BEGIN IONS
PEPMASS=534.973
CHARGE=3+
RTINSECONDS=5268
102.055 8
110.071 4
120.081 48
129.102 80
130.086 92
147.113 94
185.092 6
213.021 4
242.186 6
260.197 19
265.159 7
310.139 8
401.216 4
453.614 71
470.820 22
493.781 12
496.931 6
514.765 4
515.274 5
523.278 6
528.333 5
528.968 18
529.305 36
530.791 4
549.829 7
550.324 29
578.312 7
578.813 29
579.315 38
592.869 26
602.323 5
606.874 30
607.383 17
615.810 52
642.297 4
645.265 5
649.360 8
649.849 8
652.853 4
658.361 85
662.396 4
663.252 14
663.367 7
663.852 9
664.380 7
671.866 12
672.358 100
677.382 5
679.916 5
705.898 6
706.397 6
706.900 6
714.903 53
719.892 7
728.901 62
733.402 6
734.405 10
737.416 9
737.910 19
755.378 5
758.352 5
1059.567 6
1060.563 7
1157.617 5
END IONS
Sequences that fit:
1) EDFRDLIRQGILK - 99%
Protein match: NEDD8-activating enzyme E1 regulatory subunit (Nae1, Q8VBW6) | Location: 241-253
Identified fragments: b11++ at 672.358; y1+ at 147.113; y1-NH3+ at 130.086; y1-H2O+ at 129.102; y11+++ at 453.614; b12++ at 728.901; b10++ at 615.810; imm. F at 120.081; y8++ at 470.820; y2+ at 260.197; p-H2O+++ at 528.968; b11-NH3++ at 663.852; a1+ at 102.055; b12-H2O++ at 719.892; b8++ at 523.278; y2-H2O+ at 242.186; y9++ at 528.333; y11++ at 679.916; b5-H2O+ at 645.265; b6-H2O+ at 758.352; b8-NH3++ at 514.765

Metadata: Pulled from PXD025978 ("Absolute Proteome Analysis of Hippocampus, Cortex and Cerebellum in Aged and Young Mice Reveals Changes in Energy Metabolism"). The specimen is from Mus musculus. Sample details: strain: C57BL/10J; extract: SDS lysate, MED FASP LysC and trypsin digest. Protein cleavage by trypsin. Mass spectrometer: Q Exactive HF. Fragmentation method: HCD.